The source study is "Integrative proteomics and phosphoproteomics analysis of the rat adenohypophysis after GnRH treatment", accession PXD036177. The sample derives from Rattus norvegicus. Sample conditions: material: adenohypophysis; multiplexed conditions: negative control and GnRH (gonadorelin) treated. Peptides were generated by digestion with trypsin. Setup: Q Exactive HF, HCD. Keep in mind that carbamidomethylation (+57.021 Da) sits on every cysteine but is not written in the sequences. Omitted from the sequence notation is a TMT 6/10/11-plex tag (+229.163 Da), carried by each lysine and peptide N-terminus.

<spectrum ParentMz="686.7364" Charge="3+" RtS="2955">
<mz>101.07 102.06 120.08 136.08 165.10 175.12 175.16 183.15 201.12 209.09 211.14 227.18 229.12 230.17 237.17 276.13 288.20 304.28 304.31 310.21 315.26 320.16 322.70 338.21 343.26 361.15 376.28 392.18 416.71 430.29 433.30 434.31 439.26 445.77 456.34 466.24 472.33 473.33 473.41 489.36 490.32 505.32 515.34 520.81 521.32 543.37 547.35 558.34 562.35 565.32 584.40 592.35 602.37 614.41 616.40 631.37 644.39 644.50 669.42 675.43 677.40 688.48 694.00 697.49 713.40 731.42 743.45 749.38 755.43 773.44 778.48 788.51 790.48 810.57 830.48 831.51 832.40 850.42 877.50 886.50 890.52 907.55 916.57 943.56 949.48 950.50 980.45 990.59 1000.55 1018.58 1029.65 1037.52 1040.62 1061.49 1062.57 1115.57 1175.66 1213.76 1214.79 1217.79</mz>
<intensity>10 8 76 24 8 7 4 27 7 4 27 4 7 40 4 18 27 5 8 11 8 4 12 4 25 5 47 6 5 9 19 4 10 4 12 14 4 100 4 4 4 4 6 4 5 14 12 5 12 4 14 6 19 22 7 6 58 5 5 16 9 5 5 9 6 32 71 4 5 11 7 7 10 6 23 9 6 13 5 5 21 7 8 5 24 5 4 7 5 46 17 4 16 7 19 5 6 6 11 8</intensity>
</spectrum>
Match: TVLAEFQPLVEEPK [0.99]
Error: +2.9 ppm | Explained intensity: 43% | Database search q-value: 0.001 | Protein: Albumin (Alb, P02770) | Species: Rattus norvegicus | Neutral mass: 2057.187 Da | Specificity: one end was not made by the enzyme
Fragment annotation: 473.33 = y2, 120.08 = imm(F), 743.45 = b5, 376.28 = y1, 1018.58 = b7, 230.17 = whole tag, 731.42 = y4, 830.48 = y5, 614.41 = b4, 890.52 = b6, 602.37 = y3, 1040.62 = y7, 543.37 = b3, 310.21 = internal-PLV, 101.07 = imm(Q), 102.06 = imm(E), 713.40 = y4-H2O, 521.32 = y7++ M+1, 943.56 = y6, 520.81 = y7++, 237.17 = y2++